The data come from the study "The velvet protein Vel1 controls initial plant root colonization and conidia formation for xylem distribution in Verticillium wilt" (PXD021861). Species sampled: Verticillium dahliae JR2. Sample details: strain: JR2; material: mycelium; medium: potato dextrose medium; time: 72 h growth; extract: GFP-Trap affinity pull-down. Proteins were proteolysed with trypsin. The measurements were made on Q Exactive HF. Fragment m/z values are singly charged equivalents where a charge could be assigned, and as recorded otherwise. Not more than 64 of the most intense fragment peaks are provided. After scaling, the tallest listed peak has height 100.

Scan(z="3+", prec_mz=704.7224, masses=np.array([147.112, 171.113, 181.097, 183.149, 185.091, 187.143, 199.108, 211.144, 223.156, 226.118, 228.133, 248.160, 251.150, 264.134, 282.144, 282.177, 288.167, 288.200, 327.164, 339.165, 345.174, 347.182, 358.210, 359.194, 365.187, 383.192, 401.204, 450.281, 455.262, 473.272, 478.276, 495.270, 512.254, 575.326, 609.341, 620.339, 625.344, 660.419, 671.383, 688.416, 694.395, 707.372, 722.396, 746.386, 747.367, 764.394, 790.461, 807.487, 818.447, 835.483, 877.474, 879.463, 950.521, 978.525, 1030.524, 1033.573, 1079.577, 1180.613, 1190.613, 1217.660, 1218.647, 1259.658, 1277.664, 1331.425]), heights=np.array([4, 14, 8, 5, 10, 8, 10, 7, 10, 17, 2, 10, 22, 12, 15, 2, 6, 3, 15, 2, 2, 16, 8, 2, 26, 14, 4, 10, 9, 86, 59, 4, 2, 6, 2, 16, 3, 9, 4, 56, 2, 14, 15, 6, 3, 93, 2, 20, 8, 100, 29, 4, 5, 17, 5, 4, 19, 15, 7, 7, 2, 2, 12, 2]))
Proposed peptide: HLNLPLFPTTTIGSFPQTK
Chance of being right: 99%
Theoretical neutral mass: 2111.1415 Da | Error: +1.8 ppm | Intensity explained: 87% | Bond coverage: 16 of 18 | Measured neutral mass: 2111.145 Da | Order taken from the database: H1-L2, P16-Q17
Marked peaks: 147.112 -> y1 +K | 248.160 -> y2 +T | 473.272 -> y4 +PQ | 620.339 -> y5 +F | 707.372 -> y6 +S | 764.394 -> y7 +G | 877.474 -> y8 +I | 978.525 -> y9 +T | 1079.577 -> y10 +T | 1180.613 -> y11 +T | 1277.664 -> y12 +P | 251.150 -> b2 +HL | 365.187 -> b3 +N | 478.276 -> b4 +L | 575.326 -> b5 +P | 288.167 -> b5++ | 688.416 -> b6 +L | 835.483 -> b7 +F | 1033.573 -> b9 +PT | 358.210 -> y3-H2O | 359.194 -> y3-NH3 | 455.262 -> y4-H2O | 228.133 -> y4-H2O++ | 746.386 -> y7-H2O | 747.367 -> y7-NH3 | 1259.658 -> y12-H2O | 347.182 -> b3-H2O | 671.383 -> b6-NH3 | 818.447 -> b7-NH3 | 1217.660 -> b11-H2O | 1218.647 -> b11-NH3 | 609.341 -> b11-H2O++ | 694.395 -> b13-H2O++ | 223.156 -> a2 | 450.281 -> a4 | 660.419 -> a6 | 807.487 -> a7 | 171.113 -> internal IG | 181.097 -> internal PT-H2O | 183.149 -> internal LP-CO | 199.108 -> internal PT | 211.144 -> internal LP | 226.118 -> internal PQ | 327.164 -> internal PQT | 401.204 -> internal PTTT